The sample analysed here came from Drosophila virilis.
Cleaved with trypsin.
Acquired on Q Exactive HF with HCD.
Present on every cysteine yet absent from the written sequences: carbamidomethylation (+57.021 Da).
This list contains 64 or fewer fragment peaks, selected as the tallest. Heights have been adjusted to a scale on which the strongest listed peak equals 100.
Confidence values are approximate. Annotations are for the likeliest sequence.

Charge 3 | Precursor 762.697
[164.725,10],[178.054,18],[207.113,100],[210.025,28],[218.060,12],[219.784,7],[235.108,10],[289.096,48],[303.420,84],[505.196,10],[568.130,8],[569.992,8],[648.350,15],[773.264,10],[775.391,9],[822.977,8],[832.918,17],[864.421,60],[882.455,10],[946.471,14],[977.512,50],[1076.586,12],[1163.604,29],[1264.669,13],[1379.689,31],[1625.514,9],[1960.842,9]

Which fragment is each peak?
207.113 -> a2+, 864.421 -> y7+, 977.512 -> y8+, 289.096 -> internal CGA, 1379.689 -> y12+, 1163.604 -> y10+, 832.918 -> y15++, 648.350 -> y5+, 946.471 -> y18++, 1264.669 -> y11+, 218.060 -> internal CG, 1076.586 -> y9+, 235.108 -> b2+, 882.455 -> y16++, 505.196 -> b5-H2O+, 775.391 -> y14++

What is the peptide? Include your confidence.
SFCGAVDGLDTSVLSEMQNKK
Conf.: 99%

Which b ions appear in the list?
b2.